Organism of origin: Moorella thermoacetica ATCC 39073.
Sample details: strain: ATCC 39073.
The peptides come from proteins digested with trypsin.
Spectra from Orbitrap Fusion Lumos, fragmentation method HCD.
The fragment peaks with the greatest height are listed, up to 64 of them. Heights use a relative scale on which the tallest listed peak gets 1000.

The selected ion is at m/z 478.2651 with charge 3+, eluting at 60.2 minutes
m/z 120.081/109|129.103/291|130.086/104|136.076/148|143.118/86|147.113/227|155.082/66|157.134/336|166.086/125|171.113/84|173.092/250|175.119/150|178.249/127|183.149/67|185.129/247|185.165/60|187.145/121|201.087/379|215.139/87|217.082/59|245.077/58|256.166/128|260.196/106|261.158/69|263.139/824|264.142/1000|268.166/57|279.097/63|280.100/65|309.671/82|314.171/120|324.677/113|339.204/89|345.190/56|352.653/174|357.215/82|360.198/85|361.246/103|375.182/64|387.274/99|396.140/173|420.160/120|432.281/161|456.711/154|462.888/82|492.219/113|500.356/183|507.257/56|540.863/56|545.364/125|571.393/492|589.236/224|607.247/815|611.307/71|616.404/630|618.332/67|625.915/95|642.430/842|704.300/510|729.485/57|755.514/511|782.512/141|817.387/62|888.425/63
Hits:
1. GRYDDPIAIATLK	99%
Modifications: none; Calculated mass: 1431.7722 Da; Error: +0.9 ppm; Share of listed intensity explained: 33%; Observed mass: 1431.773 Da; Order not fixed by the main ion series: G1-D4
Peak identities: y1-H2O = 129.103; y1-NH3 = 130.086; immonium Y = 136.076; y1 = 147.113; internal AIA = 256.166; y2 = 260.196; b6²⁺ = 352.653; internal AIAT = 357.215; y3 = 361.246; y4 = 432.281; b4 = 492.219; y5 = 545.364; b5-H2O = 589.236; b5 = 607.247; y6 = 616.404; b6 = 704.300; y7 = 729.485; b7 = 817.387; b8 = 888.425
Looks chimeric with: AEIAAILVR (2+), giving y1 = 175.119; b2 = 201.087; b3 = 314.171; y3 = 387.274; y4 = 500.356; y5 = 571.393; y6 = 642.430; y7 = 755.514